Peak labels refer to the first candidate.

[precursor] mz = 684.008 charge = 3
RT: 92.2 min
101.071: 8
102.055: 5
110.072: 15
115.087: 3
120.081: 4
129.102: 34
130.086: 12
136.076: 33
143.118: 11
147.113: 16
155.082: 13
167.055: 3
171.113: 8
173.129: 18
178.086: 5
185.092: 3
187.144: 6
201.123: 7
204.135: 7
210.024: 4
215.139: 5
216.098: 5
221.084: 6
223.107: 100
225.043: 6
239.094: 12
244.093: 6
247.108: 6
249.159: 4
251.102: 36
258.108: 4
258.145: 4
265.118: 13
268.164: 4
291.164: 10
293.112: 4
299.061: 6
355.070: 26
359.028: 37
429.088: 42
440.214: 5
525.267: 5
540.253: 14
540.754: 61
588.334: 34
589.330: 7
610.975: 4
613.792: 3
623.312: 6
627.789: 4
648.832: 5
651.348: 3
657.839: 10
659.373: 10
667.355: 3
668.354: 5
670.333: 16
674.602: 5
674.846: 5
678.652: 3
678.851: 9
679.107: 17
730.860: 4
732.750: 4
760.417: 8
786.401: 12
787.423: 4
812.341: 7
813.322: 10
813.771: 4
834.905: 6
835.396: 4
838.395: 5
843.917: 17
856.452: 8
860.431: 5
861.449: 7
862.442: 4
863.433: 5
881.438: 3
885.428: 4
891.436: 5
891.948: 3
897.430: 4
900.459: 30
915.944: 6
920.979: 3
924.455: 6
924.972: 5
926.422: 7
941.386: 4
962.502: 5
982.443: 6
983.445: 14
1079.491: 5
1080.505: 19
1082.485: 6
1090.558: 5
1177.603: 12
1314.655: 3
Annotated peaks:
- Imm-H, 110.072
- y1-H2O, 129.102
- y1-NH3, 130.086
- Imm-Y, 136.076
- y1, 147.113
- y2, 204.135
- internal SGA, 216.098
- a2, 223.107
- b2, 251.102
- internal SGI, 258.145
- y3, 291.164
- y6, 588.334
- y14-H2O 2+, 648.832
- y14 2+, 657.839
- y7, 659.373
- y8, 760.417
- y17 2+, 786.401
- y18-H2O 2+, 834.905
- y18-NH3 2+, 835.396
- y18 2+, 843.917
- y19-NH3 2+, 891.948
- y19 2+, 900.459
- y10, 962.502
- y12, 1090.558
- y13, 1177.603
- y14, 1314.655
Putative peptide: SYLDSGIHSGATTTAPSLSGK
Certainty: very high, 99%
Other candidates: n/a
PTMs: none
Calculated mass: 2049.0015 Da
Intensity explained: 42%
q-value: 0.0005
Precursor neutral mass: 2049.002 Da

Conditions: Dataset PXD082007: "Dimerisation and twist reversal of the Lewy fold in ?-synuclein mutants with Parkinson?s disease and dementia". The sample was sourced from Homo sapiens. Experimental condition: material: brain; extract: sarkosyl-insoluble fraction; clinical group: Parkinson's disease; method: label-free LC-MS/MS, Q Exactive Plus. Protein cleavage by trypsin. MS/MS fragmentation: HCD.